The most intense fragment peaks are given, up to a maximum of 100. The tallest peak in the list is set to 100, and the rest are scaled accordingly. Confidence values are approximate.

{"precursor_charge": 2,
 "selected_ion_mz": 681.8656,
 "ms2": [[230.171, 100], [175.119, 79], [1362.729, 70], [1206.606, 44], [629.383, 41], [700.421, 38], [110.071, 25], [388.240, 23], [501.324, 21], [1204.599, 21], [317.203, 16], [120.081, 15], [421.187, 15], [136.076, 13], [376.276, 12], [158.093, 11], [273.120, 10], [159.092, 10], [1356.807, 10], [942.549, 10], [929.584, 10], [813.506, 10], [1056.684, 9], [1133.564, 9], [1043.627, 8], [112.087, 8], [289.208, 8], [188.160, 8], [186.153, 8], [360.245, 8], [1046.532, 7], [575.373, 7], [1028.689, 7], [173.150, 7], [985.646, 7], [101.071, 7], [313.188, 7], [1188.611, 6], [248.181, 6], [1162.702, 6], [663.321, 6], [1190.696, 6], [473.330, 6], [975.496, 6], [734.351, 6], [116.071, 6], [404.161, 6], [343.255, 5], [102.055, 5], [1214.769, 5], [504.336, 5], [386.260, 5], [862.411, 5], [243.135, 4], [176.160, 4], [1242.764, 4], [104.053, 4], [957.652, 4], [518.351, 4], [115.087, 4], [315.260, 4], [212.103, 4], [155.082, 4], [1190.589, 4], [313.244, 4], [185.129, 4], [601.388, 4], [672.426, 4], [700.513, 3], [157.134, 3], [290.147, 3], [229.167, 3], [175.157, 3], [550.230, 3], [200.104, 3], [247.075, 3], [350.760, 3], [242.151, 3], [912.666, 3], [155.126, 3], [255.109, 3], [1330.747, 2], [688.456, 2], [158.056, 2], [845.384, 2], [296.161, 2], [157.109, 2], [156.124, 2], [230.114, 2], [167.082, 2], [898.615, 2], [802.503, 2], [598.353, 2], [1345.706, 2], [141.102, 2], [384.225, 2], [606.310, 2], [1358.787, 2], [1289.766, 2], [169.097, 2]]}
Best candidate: [+229.1629]-SALQALEMDR, probability 99%
Modified residues: a TMT 6/10/11-plex tag on the N-terminus
Chemical formula: C54[13C]4H100N15[15N]O19S
Calculated monoisotopic mass: 1361.7176 Da
Intensity explained: 59%
Bond coverage: 9 of 9
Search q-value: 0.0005
Protein match: Spliceosome associated factor 3, U4/U6 recycling protein (SART3, Q15020)
Protein positions: 758-767
Organism: Homo sapiens
Measured neutral mass: 1361.717 Da
Annotated peaks:
- imm(Q), 101.071
- imm(E), 102.055
- imm(M), 104.053
- imm(R-NH3), 112.087
- y1-H2O, 157.109
- y1-NH3, 158.093
- y1, 175.119
- intact tag, 230.171
- y2-NH3, 273.120
- a1, 289.208
- y2, 290.147
- int(ALQ), 313.188
- b1, 317.203
- a2, 360.245
- int(ALQA), 384.225
- b2, 388.240
- y3-NH3, 404.161
- y3, 421.187
- a3, 473.330
- b3, 501.324
- y4, 550.230
- a4, 601.388
- b4, 629.383
- y5, 663.321
- a5, 672.426
- b5, 700.421
- y6, 734.351
- b6, 813.506
- y7-NH3, 845.384
- y7, 862.411
- b7, 942.549
- y8, 975.496
- y9, 1046.532
- b9, 1188.611
- precursor, 1362.729

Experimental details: The material is from Homo sapiens. Conditions of this sample: strain: iPSC line with NKX2-1 GFP and SFTPC tdTomato reporters; material: iPSC-derived alveolar epithelial type 2 cells; genotype: doxycycline-inducible KRAS G12D in AAVS1; extract: whole proteome; tmt mix: doxycycline vs vehicle. enzyme=trypsin. Source instrument: Q Exactive HF-X. The peak lists were processed by MaxQuant, which moves fragments of known charge to their 1+ m/z.